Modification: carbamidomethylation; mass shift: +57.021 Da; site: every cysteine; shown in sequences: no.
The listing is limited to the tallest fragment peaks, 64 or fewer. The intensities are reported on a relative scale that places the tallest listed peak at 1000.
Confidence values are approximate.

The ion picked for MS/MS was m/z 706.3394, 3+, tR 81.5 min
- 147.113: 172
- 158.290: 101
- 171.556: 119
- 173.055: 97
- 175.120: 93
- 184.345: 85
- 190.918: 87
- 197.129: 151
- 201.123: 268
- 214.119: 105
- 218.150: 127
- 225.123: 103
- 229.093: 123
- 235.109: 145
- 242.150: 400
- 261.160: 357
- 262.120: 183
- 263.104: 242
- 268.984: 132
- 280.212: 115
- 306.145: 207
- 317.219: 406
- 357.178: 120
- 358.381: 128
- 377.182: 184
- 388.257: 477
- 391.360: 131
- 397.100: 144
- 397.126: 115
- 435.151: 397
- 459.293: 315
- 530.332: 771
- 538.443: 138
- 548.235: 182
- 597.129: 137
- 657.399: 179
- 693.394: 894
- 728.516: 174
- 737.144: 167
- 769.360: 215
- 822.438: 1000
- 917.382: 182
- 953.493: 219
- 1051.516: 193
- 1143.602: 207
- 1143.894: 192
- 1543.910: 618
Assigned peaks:
147.113 → y1
173.055 → b2
201.123 → y2-NH3
214.119 → internal-AAA
218.150 → y2
229.093 → internal-NN
235.109 → internal-YA
242.150 → internal-LQ
261.160 → internal-LF
262.120 → internal-FN
263.104 → internal-FD
306.145 → internal-YAA
317.219 → y3
357.178 → internal-DLQ
377.182 → internal-YAAA
388.257 → y4
435.151 → b4
459.293 → y5
530.332 → y6
548.235 → b5
693.394 → y7
822.438 → y8
Peptide candidates:
- DGFDLQLFNNMEYAAAVAK (99%)
Theoretical neutral mass: 2115.9935 Da
Error: +1.3 ppm
Intensity explained: 63%
Residues the ladder does not order: D1-G2, F3-D4, Q6-M11

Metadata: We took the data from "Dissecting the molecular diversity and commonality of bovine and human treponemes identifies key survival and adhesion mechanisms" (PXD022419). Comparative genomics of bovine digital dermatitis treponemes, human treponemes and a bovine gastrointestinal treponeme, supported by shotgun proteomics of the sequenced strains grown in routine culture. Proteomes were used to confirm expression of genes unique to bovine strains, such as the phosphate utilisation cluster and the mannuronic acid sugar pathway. The digest was prepared with trypsin. The spectra were recorded on Q Exactive.